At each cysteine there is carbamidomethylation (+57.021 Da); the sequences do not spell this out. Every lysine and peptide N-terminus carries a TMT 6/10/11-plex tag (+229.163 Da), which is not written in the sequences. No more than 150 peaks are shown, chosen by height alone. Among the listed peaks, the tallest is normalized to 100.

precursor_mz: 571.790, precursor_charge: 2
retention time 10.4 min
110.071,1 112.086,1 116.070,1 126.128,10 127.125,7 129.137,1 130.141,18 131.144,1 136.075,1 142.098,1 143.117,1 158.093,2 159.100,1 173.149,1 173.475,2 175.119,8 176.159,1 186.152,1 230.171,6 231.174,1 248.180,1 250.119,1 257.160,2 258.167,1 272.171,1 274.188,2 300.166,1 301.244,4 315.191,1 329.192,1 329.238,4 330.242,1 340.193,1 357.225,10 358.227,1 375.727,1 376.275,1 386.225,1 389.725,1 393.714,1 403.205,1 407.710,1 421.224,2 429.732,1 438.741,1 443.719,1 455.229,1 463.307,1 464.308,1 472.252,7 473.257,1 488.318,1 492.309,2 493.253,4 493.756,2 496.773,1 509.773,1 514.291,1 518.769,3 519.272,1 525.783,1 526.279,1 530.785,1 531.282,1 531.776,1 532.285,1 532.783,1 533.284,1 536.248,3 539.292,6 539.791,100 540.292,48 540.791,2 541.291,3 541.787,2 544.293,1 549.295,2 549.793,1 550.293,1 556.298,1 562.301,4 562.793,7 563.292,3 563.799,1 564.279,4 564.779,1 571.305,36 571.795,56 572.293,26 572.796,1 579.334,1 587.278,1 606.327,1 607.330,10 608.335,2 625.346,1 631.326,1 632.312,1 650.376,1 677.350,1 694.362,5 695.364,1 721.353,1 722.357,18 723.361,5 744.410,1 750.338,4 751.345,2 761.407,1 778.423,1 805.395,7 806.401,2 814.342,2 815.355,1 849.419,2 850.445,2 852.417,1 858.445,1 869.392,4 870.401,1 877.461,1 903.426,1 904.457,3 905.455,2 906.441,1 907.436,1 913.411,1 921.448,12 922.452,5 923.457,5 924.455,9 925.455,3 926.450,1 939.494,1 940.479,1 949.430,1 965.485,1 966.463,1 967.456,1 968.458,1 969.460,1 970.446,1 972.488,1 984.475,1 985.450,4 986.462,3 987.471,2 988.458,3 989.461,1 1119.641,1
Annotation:
  175.119 y1
  274.188 y2
  421.224 y3
  536.248 y4
  814.342 y6
  329.238 b1
  607.330 b3
  722.357 b4
  869.392 b5
  968.458 b6
  158.093 y1-NH3
  257.160 y2-NH3
  357.225 y3-CH4SO
  472.252 y4-CH4SO
  587.278 y5-CH4SO
  750.338 y6-CH4SO
  805.395 b5-CH4SO
  904.457 b6-CH4SO
  301.244 a1
  464.308 a2
  579.334 a3
  694.362 a4
  539.791 p-CH4SO++
  112.086 imm(R-NH3)
  136.075 imm(Y)
  230.171 intact tag
  126.128 reporter ion
  127.125 reporter ion
  129.137 reporter ion
  130.141 reporter ion
  131.144 reporter ion
  231.174 intact tag M+1
  330.242 b1 M+1
  358.227 y3-CH4SO M+1
  473.257 y4-CH4SO M+1
  540.292 p-CH4SO++ M+1
  540.791 p-CH4SO++ M+2
  608.335 b3 M+1
  695.364 a4 M+1
  723.361 b4 M+1
  751.345 y6-CH4SO M+1
  806.401 b5-CH4SO M+1
  870.401 b5 M+1
  905.455 b6-CH4SO M+1
  969.460 b6 M+1
Leading candidate: VYDDM[+15.9949]VR (99%)
Modified residues: oxidation on M5
Elemental formula: C46[13C]4H80N11[15N]O16S
Monoisotopic mass: 1141.5641 Da
Intensity explained: 54%
Backbone bonds with an ion: 5 of 6
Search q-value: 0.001
Precursor neutral mass: 1141.565 Da

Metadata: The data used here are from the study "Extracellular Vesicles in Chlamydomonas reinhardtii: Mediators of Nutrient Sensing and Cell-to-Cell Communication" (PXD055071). Taxon: Chlamydomonas reinhardtii. Sample conditions: material: extracellular vesicles from culture medium. The peptides result from digestion with trypsin. Instrument: Orbitrap Fusion, HCD.